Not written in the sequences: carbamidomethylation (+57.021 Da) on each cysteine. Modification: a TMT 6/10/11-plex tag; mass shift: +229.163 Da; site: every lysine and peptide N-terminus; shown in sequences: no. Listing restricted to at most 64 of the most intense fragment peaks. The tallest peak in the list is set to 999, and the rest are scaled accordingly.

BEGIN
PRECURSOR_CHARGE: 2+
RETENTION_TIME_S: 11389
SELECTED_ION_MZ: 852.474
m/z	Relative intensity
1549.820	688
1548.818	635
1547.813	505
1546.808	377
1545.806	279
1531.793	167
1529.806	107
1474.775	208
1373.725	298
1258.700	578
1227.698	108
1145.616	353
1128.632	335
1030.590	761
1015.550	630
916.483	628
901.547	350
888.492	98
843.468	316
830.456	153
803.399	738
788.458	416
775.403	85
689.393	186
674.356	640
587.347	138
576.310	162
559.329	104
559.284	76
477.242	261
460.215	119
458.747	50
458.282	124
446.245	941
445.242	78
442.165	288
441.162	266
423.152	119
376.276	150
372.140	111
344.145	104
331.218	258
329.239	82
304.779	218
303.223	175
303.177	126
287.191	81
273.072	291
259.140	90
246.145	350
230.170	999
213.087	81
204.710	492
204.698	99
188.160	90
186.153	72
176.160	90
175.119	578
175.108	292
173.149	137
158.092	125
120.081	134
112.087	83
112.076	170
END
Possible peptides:
#1 TDIDEIVLVGGSTR: near certain
Modifications: only the fixed ones
Molecular formula: C70[13C]4H127N18[15N]O26
Matched intensity: 59%
Source protein: Endoplasmic reticulum heat shock 70 kDa protein (Q2N1B9)
Protein positions: 175-188
Observed mass: 1702.933 Da
Order taken from the database: G10-T13
Matched peaks: 112.087 [imm. R-17]; 158.092 [y1-17]; 175.119 [y1]; 230.170 [tag ion]; 259.140 [y2-17]; 303.223 [a1]; 331.218 [b1]; 344.145 [int(DID)]; 446.245 [b2]; 460.215 [y5-17]; 477.242 [y5]; 559.284 [y6-17]; 559.329 [b3]; 576.310 [y6]; 674.356 [b4]; 689.393 [y7]; 775.403 [a5]; 788.458 [y8]; 803.399 [b5]; 843.468 [parent-18(2+)]; 888.492 [a6]; 901.547 [y9]; 916.483 [b6]; 1015.550 [b7]; 1030.590 [y10]; 1128.632 [b8]; 1145.616 [y11]; 1227.698 [b9]; 1258.700 [y12]; 1373.725 [y13]

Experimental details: Origin (species): Platynereis dumerilii. Sample conditions: material: head; time: immature; mixed in run: new moon and free-running full moon, immature heads. Peptides were produced with trypsin as the protease. The fragmentation method was HCD, and the measurements were made on Q Exactive.